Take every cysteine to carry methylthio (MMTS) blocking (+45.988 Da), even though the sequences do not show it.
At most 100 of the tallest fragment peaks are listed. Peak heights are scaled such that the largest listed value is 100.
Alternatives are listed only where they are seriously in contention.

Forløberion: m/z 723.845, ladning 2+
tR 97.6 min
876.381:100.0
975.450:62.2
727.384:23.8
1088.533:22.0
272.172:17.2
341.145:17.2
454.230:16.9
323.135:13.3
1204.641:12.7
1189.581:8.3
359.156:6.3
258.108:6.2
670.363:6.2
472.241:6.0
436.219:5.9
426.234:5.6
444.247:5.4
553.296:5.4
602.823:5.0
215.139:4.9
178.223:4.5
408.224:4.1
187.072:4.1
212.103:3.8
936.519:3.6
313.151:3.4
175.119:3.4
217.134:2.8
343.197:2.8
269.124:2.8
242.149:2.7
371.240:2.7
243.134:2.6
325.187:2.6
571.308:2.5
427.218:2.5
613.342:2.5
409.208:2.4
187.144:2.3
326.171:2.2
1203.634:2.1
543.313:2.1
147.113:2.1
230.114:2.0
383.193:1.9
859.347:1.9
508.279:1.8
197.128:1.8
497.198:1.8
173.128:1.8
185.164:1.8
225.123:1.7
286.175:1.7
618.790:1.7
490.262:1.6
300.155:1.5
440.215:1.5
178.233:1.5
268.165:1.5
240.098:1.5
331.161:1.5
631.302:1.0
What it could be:
1. EGATLVCGGNQVPR (99%)
Elemental formula: C58H99N19O20S2; Share of listed intensity explained: 77%; Bonds covered: 11 of 13; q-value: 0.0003; Protein: Cytosolic 10-formyltetrahydrofolate dehydrogenase (Aldh1l1, Q8R0Y6); Species: Mus musculus; Order taken from the database: E1-G2, N10-Q11
Identified fragments: 175.119 is y1; 187.072 is b2; 187.144 is int(TL-CO); 197.128 is int(VP); 215.139 is int(TL); 230.114 is a3; 240.098 is b3-H2O; 258.108 is b3; 268.165 is int(ATL-H2O); 272.172 is y2; 286.175 is int(ATL); 325.187 is int(QVP); 331.161 is a4; 341.145 is b4-H2O; 343.197 is int(GATL); 359.156 is b4; 371.240 is y3; 444.247 is a5; 454.230 is b5-H2O; 472.241 is b5; 543.313 is a6; 553.296 is b6-H2O; 571.308 is b6; 613.342 is y5; 670.363 is y6; 727.384 is y7; 859.347 is y8-NH3; 876.381 is y8; 975.450 is y9; 1088.533 is y10; 1189.581 is y11

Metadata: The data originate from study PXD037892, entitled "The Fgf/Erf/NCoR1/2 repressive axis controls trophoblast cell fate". The sample was sourced from Mus musculus. Sample conditions: strain: TSGFP trophoblast stem cell line; material: trophoblast stem cells; genotype: Tbl1x-3xFlag overexpression; treatment: PD0325901; dose: 3 µM; extract: anti-FLAG co-immunoprecipitation of nuclear extract, on-bead digest; method: Orbitrap Fusion Lumos. The proteins underwent trypsin digestion. The method of fragmentation was HCD.